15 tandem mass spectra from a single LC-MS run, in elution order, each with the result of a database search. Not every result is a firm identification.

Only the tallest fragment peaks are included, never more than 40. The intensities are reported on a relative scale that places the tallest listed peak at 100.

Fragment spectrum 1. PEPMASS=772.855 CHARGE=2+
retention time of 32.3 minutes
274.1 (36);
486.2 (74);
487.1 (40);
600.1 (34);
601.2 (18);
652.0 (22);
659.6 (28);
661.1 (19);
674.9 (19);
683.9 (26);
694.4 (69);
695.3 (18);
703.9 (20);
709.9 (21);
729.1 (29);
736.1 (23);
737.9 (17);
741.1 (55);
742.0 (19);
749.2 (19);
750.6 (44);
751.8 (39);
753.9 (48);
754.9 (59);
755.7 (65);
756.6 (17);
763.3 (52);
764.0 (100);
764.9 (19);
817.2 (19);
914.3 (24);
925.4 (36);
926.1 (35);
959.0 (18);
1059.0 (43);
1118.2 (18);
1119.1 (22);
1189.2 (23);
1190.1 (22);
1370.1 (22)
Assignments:
ion	m/z
y2 +VR	274.1
y4 +PD	486.2
y5 +N	600.1
y6 +E	729.1
y9 +C(+57.02)ND	1118.2
y10 +A	1189.2
y11²⁺ +E	659.6
b9	1059.0
precursor-H2O²⁺	764.0
y5 isotope	601.2
y10 isotope	1190.1
What it could be:
* LLEAC(+57.02)NDENPDVR, very strong
Neutral mass: 1543.695 Da

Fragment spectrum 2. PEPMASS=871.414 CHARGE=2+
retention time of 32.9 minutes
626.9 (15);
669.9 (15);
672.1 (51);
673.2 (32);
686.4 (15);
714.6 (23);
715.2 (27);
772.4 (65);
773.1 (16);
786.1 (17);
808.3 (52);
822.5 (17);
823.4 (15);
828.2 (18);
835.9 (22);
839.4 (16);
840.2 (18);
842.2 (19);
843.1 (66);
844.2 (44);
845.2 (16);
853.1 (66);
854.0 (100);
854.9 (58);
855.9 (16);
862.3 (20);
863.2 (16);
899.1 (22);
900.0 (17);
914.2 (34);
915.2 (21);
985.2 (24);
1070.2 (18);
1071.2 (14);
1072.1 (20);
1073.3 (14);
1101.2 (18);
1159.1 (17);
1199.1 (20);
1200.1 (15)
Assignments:
ion	m/z
y6	672.1
y7 +N	786.1
y8 +G	843.1
y9 +A	914.2
y10 +A	985.2
y15²⁺	714.6
y16²⁺ +D	772.4
b7	669.9
b9 +SA	828.2
b10 +A	899.1
b12 +GN	1070.2
precursor-H2O²⁺	862.3
y8 isotope	844.2
y9 isotope	915.2
b12 isotope	1071.2
What it could be:
* VVDGPN(+0.98)SSAAGNPDEIAK, strong
Neutral mass: 1740.813 Da

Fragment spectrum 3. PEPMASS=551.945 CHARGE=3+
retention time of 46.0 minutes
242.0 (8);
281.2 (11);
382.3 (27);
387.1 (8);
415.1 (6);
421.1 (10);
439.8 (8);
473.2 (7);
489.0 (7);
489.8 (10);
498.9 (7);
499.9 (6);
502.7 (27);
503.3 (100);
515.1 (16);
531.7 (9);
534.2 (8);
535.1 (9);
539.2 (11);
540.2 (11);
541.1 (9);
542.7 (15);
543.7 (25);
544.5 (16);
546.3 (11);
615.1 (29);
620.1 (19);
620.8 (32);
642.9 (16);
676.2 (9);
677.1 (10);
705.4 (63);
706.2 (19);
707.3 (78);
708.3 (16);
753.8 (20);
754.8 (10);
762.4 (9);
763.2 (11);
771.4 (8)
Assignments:
ion	m/z
y7	763.2
y7²⁺	382.3
y8²⁺ +N(+0.98)	439.8
y11²⁺ +YVV	620.8
y13²⁺ +GL	705.4
y14²⁺ +P	753.8
y14³⁺	503.3
b4	415.1
y6 or b13²⁺	676.2
y12²⁺ or b6	677.1
precursor-H2O³⁺	546.3
What it could be:
* FPGLYVVN(+0.98)SDGSNKR, strong
Neutral mass: 1652.813 Da

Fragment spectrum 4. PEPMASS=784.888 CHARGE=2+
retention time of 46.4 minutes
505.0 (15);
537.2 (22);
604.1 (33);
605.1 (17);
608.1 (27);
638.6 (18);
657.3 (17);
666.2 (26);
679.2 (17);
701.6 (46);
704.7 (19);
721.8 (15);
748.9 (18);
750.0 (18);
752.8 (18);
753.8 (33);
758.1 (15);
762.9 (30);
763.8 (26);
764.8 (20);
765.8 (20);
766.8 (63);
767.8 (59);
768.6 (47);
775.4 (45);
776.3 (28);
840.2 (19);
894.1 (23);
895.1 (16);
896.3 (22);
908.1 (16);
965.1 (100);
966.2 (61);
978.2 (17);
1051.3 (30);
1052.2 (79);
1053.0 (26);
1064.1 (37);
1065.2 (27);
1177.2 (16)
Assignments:
ion	m/z
y5	537.2
y6 +A	608.1
y7 +A	679.2
y10 +GGN(+0.98)	908.1
y11 +G	965.1
y12 +V	1064.1
y14²⁺ +VI	638.6
b4	505.0
b5 +V	604.1
b5 isotope	605.1
y11 isotope	966.2
y12 isotope	1065.2
What it could be:
* EYVIVGGGN(+0.98)AAGYAAR, strong
Neutral mass: 1567.761 Da

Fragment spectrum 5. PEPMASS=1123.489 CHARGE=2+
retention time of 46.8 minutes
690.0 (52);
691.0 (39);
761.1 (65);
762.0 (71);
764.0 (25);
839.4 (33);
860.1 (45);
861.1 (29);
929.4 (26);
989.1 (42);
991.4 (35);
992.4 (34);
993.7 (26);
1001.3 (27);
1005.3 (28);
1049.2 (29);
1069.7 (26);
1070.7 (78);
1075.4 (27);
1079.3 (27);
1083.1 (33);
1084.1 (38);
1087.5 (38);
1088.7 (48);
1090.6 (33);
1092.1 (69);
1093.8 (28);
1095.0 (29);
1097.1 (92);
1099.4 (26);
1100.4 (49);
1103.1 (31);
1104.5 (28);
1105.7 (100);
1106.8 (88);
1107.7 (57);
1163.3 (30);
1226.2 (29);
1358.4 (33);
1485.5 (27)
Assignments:
ion	m/z
y6	690.0
y7 +A	761.1
y8 +V	860.1
y9 +M	991.4
y11 +DG	1163.3
y8 isotope	861.1
What it could be:
* YVLENQYGDDGMVAGSC(+57.02)PNR at M+1, moderate
Neutral mass: 2244.963 Da (M+1 peak)

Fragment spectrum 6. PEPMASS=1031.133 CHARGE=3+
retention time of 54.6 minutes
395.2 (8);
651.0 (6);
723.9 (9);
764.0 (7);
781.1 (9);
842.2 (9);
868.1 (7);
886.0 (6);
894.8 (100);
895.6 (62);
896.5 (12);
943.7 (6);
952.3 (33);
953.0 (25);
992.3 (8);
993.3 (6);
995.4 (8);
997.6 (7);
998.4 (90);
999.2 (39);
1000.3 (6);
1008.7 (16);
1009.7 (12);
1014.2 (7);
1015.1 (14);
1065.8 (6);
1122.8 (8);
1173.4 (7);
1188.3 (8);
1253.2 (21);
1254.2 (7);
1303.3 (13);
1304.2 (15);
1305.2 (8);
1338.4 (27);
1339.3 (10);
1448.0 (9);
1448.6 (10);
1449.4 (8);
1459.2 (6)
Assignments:
ion	m/z
y6²⁺	395.2
y13²⁺	723.9
y17²⁺	894.8
y18²⁺ +N(+0.98)	952.3
y20²⁺ +II	1065.8
y21²⁺ +N	1122.8
y22²⁺ +T	1173.4
y23²⁺ +C(+57.02)	1253.2
y25²⁺ +GL	1338.4
y27²⁺ +GY	1448.6
y28³⁺ +P	998.4
b28²⁺	1459.2
y17-H2O²⁺	886.0
y28-H2O³⁺	992.3
b20-H2O²⁺ or y19²⁺	1008.7
What it could be:
* VPGYGLC(+57.02)TNIIN(+0.98)GGVEC(+57.02)GGNGPDDRVEDR, strong
Neutral mass: 3090.377 Da

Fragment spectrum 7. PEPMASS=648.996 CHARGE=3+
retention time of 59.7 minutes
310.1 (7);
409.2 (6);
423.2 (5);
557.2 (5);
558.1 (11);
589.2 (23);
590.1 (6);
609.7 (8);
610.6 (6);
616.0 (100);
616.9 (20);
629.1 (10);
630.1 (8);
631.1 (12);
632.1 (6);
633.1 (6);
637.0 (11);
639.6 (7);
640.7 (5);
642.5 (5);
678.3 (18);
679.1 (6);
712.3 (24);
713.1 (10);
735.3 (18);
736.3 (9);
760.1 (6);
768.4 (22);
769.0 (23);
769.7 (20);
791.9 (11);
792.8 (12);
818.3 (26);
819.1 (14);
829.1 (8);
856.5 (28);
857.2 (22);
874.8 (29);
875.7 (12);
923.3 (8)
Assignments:
ion	m/z
y10²⁺	589.2
y12²⁺ +MN(+0.98)	712.3
y13²⁺ +L	769.0
y14²⁺ +V	818.3
y15²⁺ +L	874.8
y16²⁺ +P	923.3
y16³⁺	616.0
b3 +VPL	310.1
b4 +V	409.2
b7 +LMN(+0.98)	768.4
b11²⁺	609.7
b12²⁺ +H	678.3
b13²⁺ +D	735.3
b14²⁺ +D	792.8
What it could be:
* VPLVLMN(+0.98)SFNTHDDTLK, strong
* VPLVLMNSFN(+0.98)THDDTLK, very weak
Same sequence; the site is what is uncertain.
Neutral mass: 1943.966 Da

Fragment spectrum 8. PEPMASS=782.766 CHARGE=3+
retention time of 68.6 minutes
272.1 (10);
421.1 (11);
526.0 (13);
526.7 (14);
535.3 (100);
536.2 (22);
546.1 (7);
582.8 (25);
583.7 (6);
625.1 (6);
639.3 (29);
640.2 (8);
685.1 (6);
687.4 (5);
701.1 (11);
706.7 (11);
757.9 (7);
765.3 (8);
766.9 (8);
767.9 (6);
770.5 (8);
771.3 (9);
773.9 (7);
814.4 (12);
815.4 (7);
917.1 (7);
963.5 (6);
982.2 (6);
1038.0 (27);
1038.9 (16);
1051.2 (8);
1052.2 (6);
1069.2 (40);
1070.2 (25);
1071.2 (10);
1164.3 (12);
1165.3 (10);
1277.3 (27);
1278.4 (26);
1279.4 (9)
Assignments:
ion	m/z
y2 +PR	272.1
y6	701.1
y10	1069.2
y10²⁺	535.3
b4	421.1
b13	1164.3
b13²⁺	582.8
b14 +L	1277.3
b14²⁺	639.3
b17²⁺ +PGT	766.9
b22²⁺	1038.0
y10-H2O	1051.2
b17-H2O²⁺	757.9
y7 or b18-H2O²⁺	814.4
y10-H2O isotope	1052.2
y10 isotope	1070.2
b13 isotope	1165.3
b14 isotope	1278.4
What it could be:
* PIPIGPPPPPSGGLPGTLNSDLPR, strong
Neutral mass: 2345.276 Da

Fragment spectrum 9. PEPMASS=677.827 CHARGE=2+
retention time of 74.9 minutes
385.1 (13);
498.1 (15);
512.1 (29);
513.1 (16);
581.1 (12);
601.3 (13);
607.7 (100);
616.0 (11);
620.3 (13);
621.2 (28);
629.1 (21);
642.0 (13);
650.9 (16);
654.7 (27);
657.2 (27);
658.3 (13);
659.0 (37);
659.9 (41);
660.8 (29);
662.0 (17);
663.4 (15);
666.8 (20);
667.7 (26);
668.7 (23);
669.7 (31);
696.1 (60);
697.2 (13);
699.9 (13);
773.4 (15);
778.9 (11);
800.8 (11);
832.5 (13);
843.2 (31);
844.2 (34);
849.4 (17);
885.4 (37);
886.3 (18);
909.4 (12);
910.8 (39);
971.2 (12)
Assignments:
ion	m/z
y6	696.1
y7 +F	843.2
y11²⁺	620.3
b5	512.1
b6 +F	659.0
y5-H2O	581.1
precursor-NH3²⁺	669.7
y6 isotope	697.2
What it could be:
* DPEGLFPC(+57.02)ILGH, very weak
Neutral mass: 1353.639 Da

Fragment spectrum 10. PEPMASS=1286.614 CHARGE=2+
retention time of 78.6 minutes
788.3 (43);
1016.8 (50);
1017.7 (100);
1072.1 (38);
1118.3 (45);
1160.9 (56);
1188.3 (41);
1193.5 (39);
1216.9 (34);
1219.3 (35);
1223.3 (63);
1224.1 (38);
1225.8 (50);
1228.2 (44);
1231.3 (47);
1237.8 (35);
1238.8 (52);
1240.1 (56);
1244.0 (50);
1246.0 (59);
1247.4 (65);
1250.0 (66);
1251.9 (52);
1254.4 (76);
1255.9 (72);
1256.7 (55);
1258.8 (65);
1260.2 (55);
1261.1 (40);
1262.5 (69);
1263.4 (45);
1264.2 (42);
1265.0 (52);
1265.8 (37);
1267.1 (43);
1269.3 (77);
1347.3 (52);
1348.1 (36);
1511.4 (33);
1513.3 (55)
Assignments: no ion series assigned
What it could be: none found
Neutral mass: 2571.213 Da

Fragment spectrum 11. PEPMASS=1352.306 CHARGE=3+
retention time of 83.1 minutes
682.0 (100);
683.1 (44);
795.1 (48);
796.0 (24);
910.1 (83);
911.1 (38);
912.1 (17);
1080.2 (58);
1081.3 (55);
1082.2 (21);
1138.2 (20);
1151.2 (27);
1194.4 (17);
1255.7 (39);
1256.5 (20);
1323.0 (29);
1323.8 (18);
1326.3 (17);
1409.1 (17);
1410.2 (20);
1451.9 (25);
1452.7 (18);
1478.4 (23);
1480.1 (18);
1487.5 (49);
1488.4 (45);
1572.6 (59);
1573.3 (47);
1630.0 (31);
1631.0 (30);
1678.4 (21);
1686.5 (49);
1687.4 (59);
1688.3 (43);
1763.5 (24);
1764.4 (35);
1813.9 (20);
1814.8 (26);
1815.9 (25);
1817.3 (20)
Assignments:
ion	m/z
y5	682.0
y6 +L	795.1
y7 +D	910.1
y9 +GI	1080.2
y10 +A	1151.2
y12 +EE	1409.1
y31²⁺	1763.5
y32²⁺ +T	1813.9
b21²⁺	1194.4
b24²⁺ +DAA	1323.0
b26²⁺ +EE	1451.9
b27²⁺ +A	1487.5
b29²⁺ +GI	1572.6
b30²⁺ +D	1630.0
b31²⁺ +L	1686.5
b33²⁺ +PY	1817.3
b27-H2O²⁺	1478.4
b20²⁺ or y30-NH3³⁺	1138.2
y5 isotope	683.1
y6 isotope	796.0
y7 isotope	911.1
What it could be:
* VTLITPSGKQEVEC(+57.02)PDDQ(+0.98)YILDAAEEAGIDLPYSC(+57.02)R at M+1, weak
* VTLITPSGKQ(+0.98)EVEC(+57.02)PDDQYILDAAEEAGIDLPYSC(+57.02)R at M+1, very weak
* VTLITPSGKQEVEC(+57.02)PDDQYILDAAEEAGIDLPYSC(+57.02)R at M+2, very weak
The extra dalton could be deamidation or an isotope peak.
Neutral mass: 4053.896 Da (M+1 peak)

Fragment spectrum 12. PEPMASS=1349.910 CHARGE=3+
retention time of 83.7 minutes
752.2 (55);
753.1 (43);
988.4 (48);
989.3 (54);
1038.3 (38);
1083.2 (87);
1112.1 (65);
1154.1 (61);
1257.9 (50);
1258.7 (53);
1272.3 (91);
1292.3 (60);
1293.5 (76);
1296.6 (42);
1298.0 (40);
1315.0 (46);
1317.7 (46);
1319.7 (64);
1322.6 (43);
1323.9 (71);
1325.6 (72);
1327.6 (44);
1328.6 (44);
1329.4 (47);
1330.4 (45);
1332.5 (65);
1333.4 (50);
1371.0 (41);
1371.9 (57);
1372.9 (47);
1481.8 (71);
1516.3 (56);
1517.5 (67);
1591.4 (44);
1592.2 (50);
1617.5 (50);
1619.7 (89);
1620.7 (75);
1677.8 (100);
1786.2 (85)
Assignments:
ion	m/z
y6	752.2
y11	1327.6
y17²⁺	988.4
y18²⁺ +V	1038.3
y21²⁺ +YEF	1257.9
y22²⁺ +A	1293.5
y28²⁺	1619.7
y11 isotope	1328.6
What it could be:
* SFNEGC(+57.02)DGGLM(+15.99)DYAYEFVVQNHGIDTEDDYPFLGR at M+1, very weak
* SFNEGC(+57.02)DGGLM(+15.99)DYAYEFVVQN(+0.98)HGIDTEDDYPFLGR, very weak
* SFNEGC(+57.02)DGGLM(+15.99)DYAYEFVVQ(+0.98)NHGIDTEDDYPFLGR, very weak
Neutral mass: 4046.708 Da (M+1 peak)

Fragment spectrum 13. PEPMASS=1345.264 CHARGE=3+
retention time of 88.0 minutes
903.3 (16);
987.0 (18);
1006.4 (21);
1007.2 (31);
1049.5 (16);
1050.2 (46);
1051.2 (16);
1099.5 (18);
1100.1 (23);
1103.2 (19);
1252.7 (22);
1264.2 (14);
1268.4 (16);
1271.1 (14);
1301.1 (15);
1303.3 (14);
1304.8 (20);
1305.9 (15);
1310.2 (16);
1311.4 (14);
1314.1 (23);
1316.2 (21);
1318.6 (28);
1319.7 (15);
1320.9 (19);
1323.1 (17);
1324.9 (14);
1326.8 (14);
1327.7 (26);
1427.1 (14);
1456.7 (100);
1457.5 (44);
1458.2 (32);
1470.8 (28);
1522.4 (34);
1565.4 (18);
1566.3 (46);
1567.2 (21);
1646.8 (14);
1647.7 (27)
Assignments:
ion	m/z
y17²⁺	1006.4
y18²⁺ +S	1050.2
y19²⁺ +V	1099.5
y25²⁺	1456.7
y26²⁺ +M	1522.4
b8	903.3
b26-H2O²⁺	1458.2
What it could be:
* VLADEVLYSMPM(+15.99)YGSYVSGPC(+57.02)DGVYYLYNYDEAGR at M+1, moderate
* VLADEVLYSM(+15.99)PMYGSYVSGPC(+57.02)DGVYYLYNYDEAGR at M+1, very weak
Same sequence; the site is what is uncertain.
Neutral mass: 4032.770 Da (M+1 peak)

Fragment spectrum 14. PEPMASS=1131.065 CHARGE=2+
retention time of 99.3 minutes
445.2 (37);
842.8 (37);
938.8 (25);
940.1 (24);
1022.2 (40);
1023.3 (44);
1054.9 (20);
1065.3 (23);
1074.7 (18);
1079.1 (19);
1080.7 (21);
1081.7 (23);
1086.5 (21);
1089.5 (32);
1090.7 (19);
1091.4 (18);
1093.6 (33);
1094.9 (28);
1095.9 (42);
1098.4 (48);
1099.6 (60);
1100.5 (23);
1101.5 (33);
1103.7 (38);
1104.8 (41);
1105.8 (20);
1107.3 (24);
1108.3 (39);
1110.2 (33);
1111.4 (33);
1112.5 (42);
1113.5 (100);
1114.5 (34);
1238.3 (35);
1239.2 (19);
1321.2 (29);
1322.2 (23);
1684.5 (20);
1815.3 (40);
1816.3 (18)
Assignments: no ion series assigned
What it could be: unidentified
Neutral mass: 2260.115 Da

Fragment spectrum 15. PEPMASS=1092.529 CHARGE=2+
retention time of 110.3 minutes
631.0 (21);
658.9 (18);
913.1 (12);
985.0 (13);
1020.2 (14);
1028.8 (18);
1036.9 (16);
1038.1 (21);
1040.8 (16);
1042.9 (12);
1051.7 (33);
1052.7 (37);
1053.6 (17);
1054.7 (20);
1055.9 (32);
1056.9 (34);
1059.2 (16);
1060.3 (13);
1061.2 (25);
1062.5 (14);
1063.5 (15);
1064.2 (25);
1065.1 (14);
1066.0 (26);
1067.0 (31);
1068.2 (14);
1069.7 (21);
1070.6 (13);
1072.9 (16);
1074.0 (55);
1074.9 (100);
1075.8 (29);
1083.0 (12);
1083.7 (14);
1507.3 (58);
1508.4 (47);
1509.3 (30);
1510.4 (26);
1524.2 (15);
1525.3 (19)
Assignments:
ion	m/z
y16²⁺	913.1
precursor-H2O²⁺	1083.0
What it could be:
* QDDGPYPTELMDFLIAMVK at M+1, very weak
Neutral mass: 2183.043 Da (M+1 peak)

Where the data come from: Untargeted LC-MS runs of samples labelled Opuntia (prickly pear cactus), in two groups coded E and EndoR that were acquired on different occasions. The proteins underwent trypsin digestion. Fragmentation method: CID. Fragments were measured at unit resolution, so match them within 0.5 m/z.